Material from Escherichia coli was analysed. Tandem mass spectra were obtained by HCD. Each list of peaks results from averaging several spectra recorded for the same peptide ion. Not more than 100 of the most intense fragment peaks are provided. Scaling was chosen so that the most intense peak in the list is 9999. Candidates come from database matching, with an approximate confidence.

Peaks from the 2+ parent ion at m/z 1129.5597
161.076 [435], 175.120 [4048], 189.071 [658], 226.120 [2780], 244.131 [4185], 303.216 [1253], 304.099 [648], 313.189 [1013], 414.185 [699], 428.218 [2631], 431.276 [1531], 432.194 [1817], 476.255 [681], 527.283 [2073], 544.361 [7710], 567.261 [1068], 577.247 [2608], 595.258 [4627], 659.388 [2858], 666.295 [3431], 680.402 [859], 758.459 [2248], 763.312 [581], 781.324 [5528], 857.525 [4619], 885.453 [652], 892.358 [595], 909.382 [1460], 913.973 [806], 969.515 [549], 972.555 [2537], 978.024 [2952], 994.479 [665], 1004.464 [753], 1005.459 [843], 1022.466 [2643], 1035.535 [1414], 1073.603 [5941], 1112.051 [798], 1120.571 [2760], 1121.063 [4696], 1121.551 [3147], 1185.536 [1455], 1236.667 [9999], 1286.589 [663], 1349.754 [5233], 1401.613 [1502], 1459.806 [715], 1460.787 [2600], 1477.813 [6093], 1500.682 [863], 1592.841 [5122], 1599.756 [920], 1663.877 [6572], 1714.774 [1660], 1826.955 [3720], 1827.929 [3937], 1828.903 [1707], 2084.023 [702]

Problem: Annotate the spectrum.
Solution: a2 = 161.08; y1 = 175.12; b2 = 189.07; internal-DK = 244.13; y2 = 303.22; b3 = 304.10; b4-H2O = 414.19; internal-ADQL = 428.22; y3 = 431.28; b4 = 432.19; y4 = 544.36; a5 = 567.26; b5-H2O = 577.25; b5 = 595.26; y5 = 659.39; b6 = 666.30; y6 = 758.46; b7-H2O = 763.31; b7 = 781.32; y7 = 857.53; b8-NH3 = 892.36; b8 = 909.38; y15++ = 913.97; y16-NH3++ = 969.52; y8 = 972.56; y16++ = 978.02; a9 = 994.48; b9-H2O = 1004.46; b9-H2O isotope = 1005.46; b9 = 1022.47; y17++ = 1035.54; y9 = 1073.60; parent-H2O++ = 1120.57; parent-NH3++ = 1121.06; parent-NH3++ isotope = 1121.55; b10 = 1185.54; y10 = 1236.67; b11 = 1286.59; y11 = 1349.75; b12 = 1401.61; y12-H2O = 1459.81; y12-NH3 = 1460.79; y12 = 1477.81; b13 = 1500.68; y13 = 1592.84; b14 = 1599.76; y14 = 1663.88; b15 = 1714.77; y15 = 1826.96; y15 isotope = 1827.93; y15 2nd isotope = 1828.90; b18 = 2084.02

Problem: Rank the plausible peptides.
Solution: GMDKYADQLYTDVVDLQKR (firm, 99%)

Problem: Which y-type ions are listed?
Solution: y1, y2, y3, y4, y5, y6, y7, y8, y9, y10, y11, y12, y13, y14, y15, y16 and y17.

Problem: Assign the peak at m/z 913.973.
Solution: At m/z 913.973 the ion is y15++, which denotes the last 15 residues (YADQLYTDVVDLQKR), charge 2+.

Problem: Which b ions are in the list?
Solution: b2, b3, b4, b5, b6, b7, b8, b9, b10, b11, b12, b13, b14, b15 and b18.